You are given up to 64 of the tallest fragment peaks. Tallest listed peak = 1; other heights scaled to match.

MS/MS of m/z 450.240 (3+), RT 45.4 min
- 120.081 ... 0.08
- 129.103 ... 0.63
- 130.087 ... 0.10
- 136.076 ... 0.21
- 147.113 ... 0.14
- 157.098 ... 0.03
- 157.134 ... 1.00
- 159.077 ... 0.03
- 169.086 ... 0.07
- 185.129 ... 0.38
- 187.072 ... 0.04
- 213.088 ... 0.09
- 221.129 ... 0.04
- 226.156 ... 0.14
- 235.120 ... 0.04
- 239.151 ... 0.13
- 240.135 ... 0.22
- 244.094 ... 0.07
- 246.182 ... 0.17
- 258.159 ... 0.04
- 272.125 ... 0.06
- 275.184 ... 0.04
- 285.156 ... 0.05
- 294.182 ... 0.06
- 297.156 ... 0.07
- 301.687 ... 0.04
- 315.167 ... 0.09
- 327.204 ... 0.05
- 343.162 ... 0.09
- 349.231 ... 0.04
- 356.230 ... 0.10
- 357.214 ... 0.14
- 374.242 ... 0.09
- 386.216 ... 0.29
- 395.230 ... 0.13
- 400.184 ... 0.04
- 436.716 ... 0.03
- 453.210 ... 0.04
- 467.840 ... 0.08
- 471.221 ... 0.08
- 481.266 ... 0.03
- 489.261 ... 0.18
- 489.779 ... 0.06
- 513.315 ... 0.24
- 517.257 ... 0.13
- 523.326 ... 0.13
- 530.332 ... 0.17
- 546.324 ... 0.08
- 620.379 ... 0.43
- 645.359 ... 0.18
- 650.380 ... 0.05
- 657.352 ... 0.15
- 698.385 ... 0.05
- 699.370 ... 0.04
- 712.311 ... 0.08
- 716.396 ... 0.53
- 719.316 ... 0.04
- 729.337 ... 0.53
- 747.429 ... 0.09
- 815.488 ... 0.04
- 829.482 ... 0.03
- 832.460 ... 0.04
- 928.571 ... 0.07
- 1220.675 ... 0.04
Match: RTQMPDPKTFK - 0.99
Modifications: none | Formula: C59H97N17O17S | Monoisotopic mass: 1347.6969 Da | Intensity explained: 35% | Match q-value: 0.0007 | Protein match: Zinc finger protein 706 (ZNF706, Q9Y5V0) | Residues: 45-55 | Residues the ladder does not order: R1-T2, P5-D6
Assignments: 147.113 = y1 | 294.182 = y2 | 395.230 = y3 | 523.326 = y4 | 620.379 = y5 | 832.460 = y7 | 258.159 = b2 | 386.216 = b3 | 517.257 = b4 | 729.337 = b6 | 129.103 = y1-H2O | 130.087 = y1-NH3 | 301.687 = y5-H2O²⁺ | 712.311 = b6-NH3 | 489.261 = a4 | 327.204 = PKT internal | 120.081 = imm. F

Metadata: The sample is from Homo sapiens. Conditions of this sample: material: lung tumor tissue; clinical group: non-small cell lung carcinoma; extract: MHC class I immunoprecipitation (W6/32), eluted peptides. Was there a digestion step? No, the peptides were measured without protease treatment. Acquired on orbitrap.